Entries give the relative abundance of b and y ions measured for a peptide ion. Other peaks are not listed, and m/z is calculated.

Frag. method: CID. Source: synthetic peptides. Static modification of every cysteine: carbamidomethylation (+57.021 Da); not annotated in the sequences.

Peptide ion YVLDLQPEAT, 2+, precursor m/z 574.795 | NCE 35
peak 732.393 999 [b6]
peak 417.198 759 [y4]
peak 604.334 270 [b5]
peak 545.257 220 [y5]
peak 1029.525 70 [b9]
peak 491.250 40 [b4]
peak 263.139 30 [b2]
peak 773.368 30 [y7]
peak 958.488 30 [b8]
peak 376.223 20 [b3]
peak 886.452 20 [y8]
peak 658.341 10 [y6]

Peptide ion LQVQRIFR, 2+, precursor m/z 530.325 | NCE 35
peak 885.531 999 [b7]
peak 242.150 506 [b2]
peak 435.271 466 [y3]
peak 175.119 453 [y1]
peak 473.783 426 [y7(2+)]
peak 738.462 346 [b6]
peak 322.187 240 [y2]
peak 409.753 240 [y6(2+)]
peak 625.378 240 [b5]
peak 341.218 160 [b3]
peak 818.500 120 [y6]
peak 369.735 80 [b6(2+)]
peak 360.219 67 [y5(2+)]
peak 591.373 67 [y4]
peak 296.190 53 [y4(2+)]
peak 443.269 53 [b7(2+)]
peak 469.277 53 [b4]
peak 313.193 40 [b5(2+)]
peak 719.431 40 [y5]

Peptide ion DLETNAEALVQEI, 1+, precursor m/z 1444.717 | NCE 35
peak 1056.521 999 [b10]
peak 1313.622 919 [b12]
peak 957.452 500 [b9]
peak 1184.579 230 [b11]
peak 844.368 130 [b8]
peak 773.331 40 [b7]
peak 1216.606 40 [y11]
peak 672.393 30 [y6]
peak 801.435 30 [y7]
peak 872.472 30 [y8]
peak 1087.563 30 [y10]
peak 644.289 20 [b6]
peak 986.515 20 [y9]

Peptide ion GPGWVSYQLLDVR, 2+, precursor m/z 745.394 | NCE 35
peak 993.536 999 [y8]
peak 1092.605 769 [y9]
peak 1216.600 549 [b11]
peak 906.504 470 [y7]
peak 274.187 340 [y2]
peak 497.251 200 [b5]
peak 398.182 150 [b4]
peak 615.382 130 [y5]
peak 584.283 90 [b6]
peak 389.214 80 [y3]
peak 1101.573 80 [b10]
peak 502.298 70 [y4]
peak 716.883 70 [y12(2+)]
peak 639.846 60 [y10(2+)]
peak 1335.706 50 [y11]
peak 668.356 40 [y11(2+)]
peak 988.489 40 [b9]
peak 1315.668 40 [b12]
peak 875.405 30 [b8]
peak 453.756 20 [y7(2+)]
peak 546.806 20 [y9(2+)]
peak 1278.684 20 [y10]